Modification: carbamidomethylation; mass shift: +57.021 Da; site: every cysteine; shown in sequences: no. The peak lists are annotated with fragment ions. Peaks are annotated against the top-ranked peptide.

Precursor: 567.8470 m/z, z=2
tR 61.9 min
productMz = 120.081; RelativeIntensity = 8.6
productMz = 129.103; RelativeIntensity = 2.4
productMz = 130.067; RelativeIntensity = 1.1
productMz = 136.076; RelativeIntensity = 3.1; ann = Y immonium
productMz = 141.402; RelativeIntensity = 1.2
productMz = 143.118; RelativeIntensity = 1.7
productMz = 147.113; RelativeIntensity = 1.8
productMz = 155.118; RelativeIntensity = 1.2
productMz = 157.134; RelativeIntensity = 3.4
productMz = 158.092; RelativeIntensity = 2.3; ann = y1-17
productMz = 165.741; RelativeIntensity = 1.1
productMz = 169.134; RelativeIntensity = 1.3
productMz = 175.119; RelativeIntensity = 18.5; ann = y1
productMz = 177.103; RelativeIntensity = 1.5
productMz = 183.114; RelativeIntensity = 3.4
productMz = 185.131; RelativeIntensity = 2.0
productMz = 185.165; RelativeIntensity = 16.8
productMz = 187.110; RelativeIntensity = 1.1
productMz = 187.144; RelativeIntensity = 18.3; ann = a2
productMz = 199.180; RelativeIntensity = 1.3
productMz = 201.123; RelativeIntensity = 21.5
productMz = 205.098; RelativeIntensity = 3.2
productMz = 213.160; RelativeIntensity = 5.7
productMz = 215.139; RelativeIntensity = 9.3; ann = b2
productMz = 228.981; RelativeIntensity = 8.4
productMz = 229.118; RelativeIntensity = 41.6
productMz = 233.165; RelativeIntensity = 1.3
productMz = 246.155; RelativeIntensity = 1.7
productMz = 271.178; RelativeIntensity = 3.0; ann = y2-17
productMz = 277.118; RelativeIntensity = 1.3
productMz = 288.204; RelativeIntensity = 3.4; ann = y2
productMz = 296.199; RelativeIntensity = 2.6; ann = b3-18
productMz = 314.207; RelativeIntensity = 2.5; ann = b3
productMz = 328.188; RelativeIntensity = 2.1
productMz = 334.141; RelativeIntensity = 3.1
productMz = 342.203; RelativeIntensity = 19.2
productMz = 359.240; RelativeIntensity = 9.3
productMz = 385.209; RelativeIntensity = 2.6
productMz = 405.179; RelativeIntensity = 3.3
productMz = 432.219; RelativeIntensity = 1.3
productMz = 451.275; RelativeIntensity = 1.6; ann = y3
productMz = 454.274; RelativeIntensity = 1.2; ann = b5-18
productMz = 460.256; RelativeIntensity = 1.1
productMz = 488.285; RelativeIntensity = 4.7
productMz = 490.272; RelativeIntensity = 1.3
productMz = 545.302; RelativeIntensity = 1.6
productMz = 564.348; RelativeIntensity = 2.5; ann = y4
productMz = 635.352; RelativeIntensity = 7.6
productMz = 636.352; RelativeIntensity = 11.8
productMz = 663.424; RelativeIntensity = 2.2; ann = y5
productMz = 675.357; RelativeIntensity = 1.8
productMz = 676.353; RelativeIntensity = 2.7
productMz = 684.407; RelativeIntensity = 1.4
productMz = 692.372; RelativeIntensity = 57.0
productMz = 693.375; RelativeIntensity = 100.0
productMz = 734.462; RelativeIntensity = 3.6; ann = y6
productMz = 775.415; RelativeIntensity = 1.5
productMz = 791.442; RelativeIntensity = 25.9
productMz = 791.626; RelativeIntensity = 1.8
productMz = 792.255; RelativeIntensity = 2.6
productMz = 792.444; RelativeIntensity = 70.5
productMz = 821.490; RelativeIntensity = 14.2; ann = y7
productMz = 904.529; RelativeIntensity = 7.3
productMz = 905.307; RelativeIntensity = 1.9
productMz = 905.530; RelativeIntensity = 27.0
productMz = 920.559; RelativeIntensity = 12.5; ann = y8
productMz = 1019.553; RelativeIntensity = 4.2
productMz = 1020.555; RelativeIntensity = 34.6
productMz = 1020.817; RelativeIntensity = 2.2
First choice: TLVSAVLYLR
Chance of being right: 0.99
Modifications: none
Calculated monoisotopic mass: 1133.6808 Da
Error: -1.2 ppm
Explained intensity: 16%
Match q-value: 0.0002
Probable second peptide in the scan: IDIVGFEAIR, charge 2, m/z 566.82; its peaks: 229.118: b2; 342.203: b3; 359.240: y3; 488.285: y4; 635.352: y5; 692.372: y6; 791.442: y7; 904.529: y8; 1019.553: y9

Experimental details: The sample: organism: Metallosphaera javensis; material: whole cells; treatment: none (host monoculture). Digest: trypsin. MS/MS on Orbitrap Exploris 480, fragmentation by HCD.